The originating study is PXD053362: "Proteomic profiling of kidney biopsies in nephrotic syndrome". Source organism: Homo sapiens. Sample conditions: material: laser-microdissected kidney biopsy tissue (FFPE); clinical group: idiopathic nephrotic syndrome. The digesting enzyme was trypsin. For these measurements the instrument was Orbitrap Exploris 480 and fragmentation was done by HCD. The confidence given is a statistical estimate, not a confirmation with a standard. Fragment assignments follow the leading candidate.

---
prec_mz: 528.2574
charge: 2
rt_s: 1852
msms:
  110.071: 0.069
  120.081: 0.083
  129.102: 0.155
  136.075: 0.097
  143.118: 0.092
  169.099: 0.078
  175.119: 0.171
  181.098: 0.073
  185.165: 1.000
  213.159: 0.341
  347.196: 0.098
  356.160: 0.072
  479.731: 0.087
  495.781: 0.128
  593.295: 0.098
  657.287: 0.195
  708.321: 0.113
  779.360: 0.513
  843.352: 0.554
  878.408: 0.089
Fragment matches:
ion	m/z
y3	347.196
y5	657.287
y7	843.352
b2	213.159
y1-H2O	129.102
y5-CH4SO	593.295
y6-CH4SO	708.321
y7-CH4SO	779.360
a2	185.165
immonium Y	136.075
Candidate peptides:
1) LVADYM(+15.99)AEK: highly likely, 90%
PTMs: oxidation on M6 | Molecular formula: C46H74N10O16S | Share of listed intensity explained: 77% | Order not fixed by the main ion series: L1-V2, A3-D4, Y5-M6, A7-K9